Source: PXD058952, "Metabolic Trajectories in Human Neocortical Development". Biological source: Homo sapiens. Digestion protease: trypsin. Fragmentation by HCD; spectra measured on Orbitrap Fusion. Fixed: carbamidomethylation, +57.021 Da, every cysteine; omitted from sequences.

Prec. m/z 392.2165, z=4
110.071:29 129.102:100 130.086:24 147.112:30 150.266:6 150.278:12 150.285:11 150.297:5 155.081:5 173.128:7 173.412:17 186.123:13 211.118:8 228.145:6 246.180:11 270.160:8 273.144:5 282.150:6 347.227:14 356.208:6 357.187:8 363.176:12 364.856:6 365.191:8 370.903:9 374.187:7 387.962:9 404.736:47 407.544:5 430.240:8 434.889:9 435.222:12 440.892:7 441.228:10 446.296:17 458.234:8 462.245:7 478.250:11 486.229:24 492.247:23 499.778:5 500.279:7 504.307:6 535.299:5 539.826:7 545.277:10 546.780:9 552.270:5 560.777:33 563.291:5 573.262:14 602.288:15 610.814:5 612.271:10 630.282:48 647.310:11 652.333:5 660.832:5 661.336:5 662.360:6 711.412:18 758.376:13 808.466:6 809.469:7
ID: AREESGKPGAHVTVK
Conf.: 99%
Monoisotopic mass: 1564.8322 Da
Bond coverage: 12 of 14
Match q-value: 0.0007
Species: Homo sapiens
Order taken from the database: A1-R2, G9-A10
Fragment assignments:
- y1, 147.112
- y2, 246.180
- y3, 347.227
- y4, 446.296
- y7, 711.412
- y7++, 356.208
- y8, 808.466
- y8++, 404.736
- y8+++, 270.160
- b2, 228.145
- b3, 357.187
- b4, 486.229
- b5, 573.262
- b6, 630.282
- b7, 758.376
- b10++, 492.247
- b11++, 560.777
- b11+++, 374.187
- b13++, 660.832
- b13+++, 440.892
- y1-H2O, 129.102
- y1-NH3, 130.086
- y13-NH3++, 661.336
- b2-NH3, 211.118
- b6-H2O, 612.271
- a4, 458.234
- a6, 602.288
- PG internal, 155.081
- GK internal, 186.123
- PGAH internal, 363.176
- GAHV internal, 365.191
- PGAHV internal, 462.245
- PGAHVT internal, 563.291
- imm(H), 110.071
- b13+++ isotope, 441.228